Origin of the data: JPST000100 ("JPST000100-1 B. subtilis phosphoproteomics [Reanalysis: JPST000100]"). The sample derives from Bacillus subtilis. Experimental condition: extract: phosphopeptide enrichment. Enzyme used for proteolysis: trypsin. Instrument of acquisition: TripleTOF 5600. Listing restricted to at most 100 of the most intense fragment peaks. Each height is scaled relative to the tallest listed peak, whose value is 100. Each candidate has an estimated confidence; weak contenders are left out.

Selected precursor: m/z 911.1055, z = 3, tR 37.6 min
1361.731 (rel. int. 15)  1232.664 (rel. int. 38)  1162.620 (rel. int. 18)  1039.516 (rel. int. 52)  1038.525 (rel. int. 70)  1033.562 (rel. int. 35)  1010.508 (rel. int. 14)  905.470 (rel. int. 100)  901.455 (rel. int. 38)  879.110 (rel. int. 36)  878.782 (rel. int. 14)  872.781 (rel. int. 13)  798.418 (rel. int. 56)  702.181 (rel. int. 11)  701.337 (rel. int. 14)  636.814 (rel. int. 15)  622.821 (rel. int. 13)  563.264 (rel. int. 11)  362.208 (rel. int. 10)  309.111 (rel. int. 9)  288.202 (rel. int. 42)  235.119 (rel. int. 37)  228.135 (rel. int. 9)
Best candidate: LNVYRGS[Phospho]EHPHEAQKPEVYELR
Certainty: 90%
Runners-up: none
Modified residues: phosphorylation on S7
Bond coverage: 7 of 21
Measured neutral mass: 2730.295 Da
Peak annotations: {"y7": 905.470, "b9-H3PO4": 1038.525, "y13++": 798.418, "y2": 288.202, "b8-H3PO4": 901.455, "y10": 1232.664, "internal HP": 235.119, "y8": 1033.562, "y11": 1361.731, "b11-H3PO4++": 636.814, "b12-H3PO4++": 701.337, "b2": 228.135}